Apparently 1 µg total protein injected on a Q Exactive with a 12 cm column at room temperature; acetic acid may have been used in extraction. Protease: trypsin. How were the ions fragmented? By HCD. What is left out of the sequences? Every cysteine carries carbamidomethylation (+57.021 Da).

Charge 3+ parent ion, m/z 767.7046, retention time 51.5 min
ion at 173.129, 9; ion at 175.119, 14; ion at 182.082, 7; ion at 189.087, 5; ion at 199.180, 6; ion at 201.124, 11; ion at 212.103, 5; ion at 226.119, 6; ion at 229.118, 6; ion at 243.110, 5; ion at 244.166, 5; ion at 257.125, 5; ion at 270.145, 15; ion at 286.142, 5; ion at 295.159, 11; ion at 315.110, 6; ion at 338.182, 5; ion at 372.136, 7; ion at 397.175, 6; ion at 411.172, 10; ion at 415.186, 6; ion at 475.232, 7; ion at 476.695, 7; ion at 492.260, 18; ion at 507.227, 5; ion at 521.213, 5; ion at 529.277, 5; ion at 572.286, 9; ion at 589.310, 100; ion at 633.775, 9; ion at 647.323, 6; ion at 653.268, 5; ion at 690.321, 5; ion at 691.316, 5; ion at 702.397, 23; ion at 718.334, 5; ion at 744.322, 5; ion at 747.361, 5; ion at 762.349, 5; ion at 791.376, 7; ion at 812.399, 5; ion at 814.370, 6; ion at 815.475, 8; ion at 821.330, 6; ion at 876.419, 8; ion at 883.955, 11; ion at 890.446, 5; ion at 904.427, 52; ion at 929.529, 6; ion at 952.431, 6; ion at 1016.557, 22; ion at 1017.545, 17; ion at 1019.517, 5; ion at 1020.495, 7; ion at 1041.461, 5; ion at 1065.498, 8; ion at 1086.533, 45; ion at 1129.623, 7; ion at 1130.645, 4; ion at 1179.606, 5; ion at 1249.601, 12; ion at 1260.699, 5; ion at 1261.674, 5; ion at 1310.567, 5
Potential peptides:
#1 YGPGCPQSGHMISNLLPPGYR [0.99]
Molecular formula: C101H153N29O29S2
Bonds covered: 11 of 20
Residues the ladder does not order: Y1-C5, P6-H10, P18-G19
Ions assigned:
ion	m/z
y1	175.119
y2	338.182
y4	492.260
y5	589.310
y5²⁺	295.159
y6	702.397
y7	815.475
y8	929.529
y9	1016.557
y10	1129.623
y11	1260.699
y16²⁺	883.955
b10²⁺	521.213
y4-NH3	475.232
y5-NH3	572.286
int. GPG	212.103
int. PGC	315.110
int. GPGC	372.136